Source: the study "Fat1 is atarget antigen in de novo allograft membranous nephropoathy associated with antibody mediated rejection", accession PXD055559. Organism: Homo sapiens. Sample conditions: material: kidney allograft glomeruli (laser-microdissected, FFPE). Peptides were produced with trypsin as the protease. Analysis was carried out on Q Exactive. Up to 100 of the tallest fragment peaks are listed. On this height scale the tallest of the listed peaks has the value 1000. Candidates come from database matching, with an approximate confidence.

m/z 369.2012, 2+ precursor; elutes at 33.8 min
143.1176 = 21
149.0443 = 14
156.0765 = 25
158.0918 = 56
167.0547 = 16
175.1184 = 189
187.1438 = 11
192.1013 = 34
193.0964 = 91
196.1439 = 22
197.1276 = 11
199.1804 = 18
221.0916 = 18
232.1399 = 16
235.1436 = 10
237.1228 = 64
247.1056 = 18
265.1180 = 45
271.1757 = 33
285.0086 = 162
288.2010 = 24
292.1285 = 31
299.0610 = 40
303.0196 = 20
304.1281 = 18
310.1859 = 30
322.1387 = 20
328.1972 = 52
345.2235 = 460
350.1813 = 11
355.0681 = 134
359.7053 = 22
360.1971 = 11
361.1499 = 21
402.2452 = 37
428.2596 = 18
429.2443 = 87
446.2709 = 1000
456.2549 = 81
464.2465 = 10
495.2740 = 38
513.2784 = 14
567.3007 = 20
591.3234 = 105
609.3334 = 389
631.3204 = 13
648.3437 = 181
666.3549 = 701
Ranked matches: {"AGYTGLR": "confident"}
Modified residues: none
Monoisotopic mass: 736.3868 Da
Error: +1.4 ppm
Share of listed intensity explained: 81%
Cleavages seen: 6 of 6
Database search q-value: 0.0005
Protein match: Laminin subunit beta-2 (LAMB2, P55268)
Protein positions: 958-964
Species: Homo sapiens
Neutral mass: 736.388 Da
Order taken from the database: none
Ion assignments:
y1 175.1184
y2 288.2010
y3 345.2235
y4 446.2709
y5 609.3334
y6 666.3549
b3 292.1285
y1-NH3 158.0918
y2-NH3 271.1757
y3-NH3 328.1972
y4-H2O 428.2596
y4-NH3 429.2443
y5-H2O 591.3234
y6-H2O 648.3437
prec-H2O^2 360.1971
internal GY-CO 193.0964
internal GY 221.0916
internal YT-CO 237.1228
internal YT-H2O 247.1056
internal YT 265.1180
internal GYT-H2O 304.1281
internal GYT 322.1387